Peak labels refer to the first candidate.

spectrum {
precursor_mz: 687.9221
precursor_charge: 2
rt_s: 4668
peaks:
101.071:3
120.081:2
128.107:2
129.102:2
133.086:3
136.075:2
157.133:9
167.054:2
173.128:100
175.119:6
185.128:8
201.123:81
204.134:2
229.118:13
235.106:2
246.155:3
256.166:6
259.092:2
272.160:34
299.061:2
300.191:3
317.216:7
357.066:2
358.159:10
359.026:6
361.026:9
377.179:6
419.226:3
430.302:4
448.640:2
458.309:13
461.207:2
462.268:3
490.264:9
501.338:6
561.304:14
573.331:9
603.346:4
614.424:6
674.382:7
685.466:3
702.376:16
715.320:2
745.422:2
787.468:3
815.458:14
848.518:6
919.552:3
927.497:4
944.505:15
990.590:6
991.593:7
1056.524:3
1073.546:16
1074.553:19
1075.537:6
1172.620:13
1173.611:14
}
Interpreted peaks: 129.102 [y_1-H2O]; 136.075 [Imm-Y]; 157.133 [int AI-CO]; 173.128 [a_2]; 185.128 [int AI]; 201.123 [b_2]; 204.134 [y_2]; 235.106 [int AY]; 256.166 [int AIA]; 272.160 [b_3]; 300.191 [y_3-NH3]; 317.216 [y_3]; 377.179 [int AAYA]; 419.226 [int IAAY]; 430.302 [y_4]; 501.338 [y_5]; 614.424 [y_6]; 685.466 [y_7]; 848.518 [y_8]; 919.552 [y_9]; 990.590 [y_10]; 991.593 [y_10 isotope]
Proposed sequence: TVAIAAYALALLGK [99%]
Molecular formula: C65H111N15O17
Source protein: Complement C3 (C3, Q2UVX4)
Protein positions: 1187-1200
Protein's organism: Bos taurus
Neutral mass: 1373.830 Da
Termini: one end was not made by the enzyme
Order not shown by the fragments: T1-V2, G13-K14

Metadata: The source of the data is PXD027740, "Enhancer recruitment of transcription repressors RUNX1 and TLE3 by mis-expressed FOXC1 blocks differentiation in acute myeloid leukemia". Sample source (organism): Homo sapiens. Conditions of this sample: strain: Fujioka; material: cultured cells, crosslinked nuclear lysate; clinical group: acute myeloid leukemia; treatment: FOXC1 antibody pull-down; extract: RIME immunoprecipitate. Digestion enzyme: trypsin. Spectra were acquired by HCD fragmentation; the instrument was Q Exactive.